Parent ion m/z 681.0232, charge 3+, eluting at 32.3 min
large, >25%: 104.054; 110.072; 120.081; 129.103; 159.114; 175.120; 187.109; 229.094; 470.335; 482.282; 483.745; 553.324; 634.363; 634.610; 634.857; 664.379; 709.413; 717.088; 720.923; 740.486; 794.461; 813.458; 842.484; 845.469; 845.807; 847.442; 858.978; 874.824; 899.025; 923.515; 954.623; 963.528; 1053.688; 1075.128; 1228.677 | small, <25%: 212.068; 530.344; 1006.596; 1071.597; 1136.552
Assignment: FMGHGVQTLFDVGVAGLHR (0.90)
Molecular formula: C92H141N27O24S
Mass error: +5.6 ppm
Intensity explained: 21%
Cleavages seen: 5 of 18
Protein match: 5-(Carboxyamino)imidazole ribonucleotide mutase (DEACI_2546, A0A8S0XC17)
Observed mass: 2040.048 Da
Ions assigned:
mz,ion
175.12,y_1+ +R
482.28,y_4+ +GLH
553.32,y_5+ +A
709.41,y_7+ +GV
923.52,y_9+ +DV
104.05,immonium M
110.07,immonium H
120.08,immonium F

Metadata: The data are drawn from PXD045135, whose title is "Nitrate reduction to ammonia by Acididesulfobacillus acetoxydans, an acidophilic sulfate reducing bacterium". Sample from Acididesulfobacillus acetoxydans. Sample conditions: strain: DSM 29876; material: cells; medium: anoxic basal medium with glycerol and yeast extract; time: mid-exponential phase; treatment: nitrate as electron acceptor (20 mM nitrate). Digestion of the proteins employed trypsin. The peptide ions were fragmented by HCD; the mass spectrometer was Orbitrap Exploris 480.